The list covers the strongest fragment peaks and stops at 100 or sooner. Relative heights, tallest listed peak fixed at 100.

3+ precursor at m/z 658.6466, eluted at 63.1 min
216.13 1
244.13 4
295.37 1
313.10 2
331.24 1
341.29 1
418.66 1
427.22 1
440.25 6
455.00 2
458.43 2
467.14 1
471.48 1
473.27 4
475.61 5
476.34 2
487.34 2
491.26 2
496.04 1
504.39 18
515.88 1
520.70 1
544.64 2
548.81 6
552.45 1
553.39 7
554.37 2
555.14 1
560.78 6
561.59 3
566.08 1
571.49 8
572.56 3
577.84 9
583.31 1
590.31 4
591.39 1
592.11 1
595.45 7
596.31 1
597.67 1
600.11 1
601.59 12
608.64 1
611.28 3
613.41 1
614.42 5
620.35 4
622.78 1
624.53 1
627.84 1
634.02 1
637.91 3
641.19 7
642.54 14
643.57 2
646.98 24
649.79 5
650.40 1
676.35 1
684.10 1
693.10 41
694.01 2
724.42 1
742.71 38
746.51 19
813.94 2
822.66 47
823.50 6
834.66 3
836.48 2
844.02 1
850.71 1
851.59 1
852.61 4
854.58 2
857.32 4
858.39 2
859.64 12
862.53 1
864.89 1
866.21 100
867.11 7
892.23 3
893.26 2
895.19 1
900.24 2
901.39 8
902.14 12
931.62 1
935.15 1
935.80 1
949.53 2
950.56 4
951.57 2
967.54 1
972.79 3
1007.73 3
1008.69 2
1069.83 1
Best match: DGASC[Carbamidomethyl]VTYIGPNGAGHYVK[Label:13C(6)15N(2)] (prob. 99%)
Modifications: carbamidomethylation on C5 and a heavy SILAC label on K19 | Calculated mass: 1972.9193 Da | Precursor error: -0.7 ppm | Matched intensity: 59% | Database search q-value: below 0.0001 | Species: Staphylococcus aureus | Residues the ladder does not order: D1-G2, P11-G13, G15-K19
Assignments:
866.21: y16++
822.66: y15++
693.10: y13++
742.71: y14++
646.98: b13++
504.39: y10++
642.54: y12++
601.59: y17+++
577.84: y16+++
901.39: y17++ or b18-H2O++
560.78: y11++
244.13: b3
590.31: b6
950.56: y9
611.28: y5
951.57: y9 13C
591.39: b6 13C

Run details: Organism of origin: Staphylococcus aureus subsp. aureus str. Newman. The proteins were cleaved with trypsin. Ions fragmented via CID. Fragment masses are of low resolution, good to about 0.5 m/z.